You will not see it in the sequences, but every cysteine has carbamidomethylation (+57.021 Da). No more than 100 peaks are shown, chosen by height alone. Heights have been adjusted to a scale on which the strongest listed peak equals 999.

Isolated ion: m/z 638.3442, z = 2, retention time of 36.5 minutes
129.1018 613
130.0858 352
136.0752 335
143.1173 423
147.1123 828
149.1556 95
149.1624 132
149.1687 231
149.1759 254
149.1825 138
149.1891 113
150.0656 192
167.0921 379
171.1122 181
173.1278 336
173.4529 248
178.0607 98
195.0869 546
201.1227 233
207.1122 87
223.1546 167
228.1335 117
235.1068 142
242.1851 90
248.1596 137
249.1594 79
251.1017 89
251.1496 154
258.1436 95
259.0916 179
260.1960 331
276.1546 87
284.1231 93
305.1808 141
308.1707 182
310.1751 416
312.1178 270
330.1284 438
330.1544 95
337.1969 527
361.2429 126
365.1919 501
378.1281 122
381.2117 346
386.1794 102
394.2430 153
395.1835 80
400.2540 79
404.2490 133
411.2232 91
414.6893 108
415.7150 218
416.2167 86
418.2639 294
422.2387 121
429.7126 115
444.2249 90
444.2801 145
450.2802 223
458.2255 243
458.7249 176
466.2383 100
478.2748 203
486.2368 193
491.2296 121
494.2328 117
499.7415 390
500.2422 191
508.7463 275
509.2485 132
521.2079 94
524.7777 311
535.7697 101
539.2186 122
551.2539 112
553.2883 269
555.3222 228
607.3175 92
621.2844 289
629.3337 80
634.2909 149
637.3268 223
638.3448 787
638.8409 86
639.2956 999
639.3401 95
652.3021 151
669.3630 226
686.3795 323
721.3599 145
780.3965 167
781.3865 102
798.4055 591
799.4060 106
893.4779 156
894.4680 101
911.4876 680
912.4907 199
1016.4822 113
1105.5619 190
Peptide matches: {"GLGHIENHGTIK": "confident"}
Mods: none
Share of listed intensity explained: 57%
Cleavages seen: 10 of 11
Source protein: Autotransporter domain-containing protein (HMPREF0397_1624, D5REI9)
Protein positions: 1643-1654
Species: Fusobacterium nucleatum
Order taken from the database: G1-L2
Peak assignments: 147.1123 = y1, 638.3448 = parent^2, 911.4876 = y8, 129.1018 = y1-H2O, 798.4055 = y7, 195.0869 = internal-GH, 337.1969 = a4, 365.1919 = b4, 143.1173 = a2, 499.7415 = b10-H2O^2, 167.0921 = internal-GH-CO, 130.0858 = y1-NH3, 260.1960 = y2, 524.7777 = y9^2, 418.2639 = y4, 508.7463 = b10^2, 553.2883 = y10^2, 458.2255 = b9^2, 555.3222 = y5, 669.3630 = y6, 450.2802 = a5, 478.2748 = b5, 912.4907 = y8 13C, 500.2422 = b10-H2O^2 13C, 1105.5619 = y10, 308.1707 = internal-LGH, 171.1122 = b2, 458.7249 = b9^2 13C, 223.1546 = internal-HI-CO, 780.3965 = y7-H2O, 893.4779 = y8-H2O, 251.1496 = internal-HI, 721.3599 = b7, 509.2485 = b10^2 13C, 361.2429 = y3, 494.2328 = internal-HIEN, 228.1335 = b3, 429.7126 = b8^2, 1016.4822 = b10, 799.4060 = y7 13C, 781.3865 = y7-NH3, 894.4680 = y8-NH3, 639.3401 = parent^2 13C2, 607.3175 = b6, 242.1851 = y2-H2O, 638.8409 = parent^2 13C, 629.3337 = parent-H2O^2, 400.2540 = y4-H2O

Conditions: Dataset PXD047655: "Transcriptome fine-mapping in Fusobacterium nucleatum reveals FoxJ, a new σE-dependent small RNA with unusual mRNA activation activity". The sample was obtained from Fusobacterium nucleatum subsp. nucleatum ATCC 23726. Conditions of this sample: strain: ATCC 23726; material: cells; genome: NZ_CP028109.1. Proteins were subjected to digestion with trypsin. MS instrument: Orbitrap Fusion | fragmentation: HCD.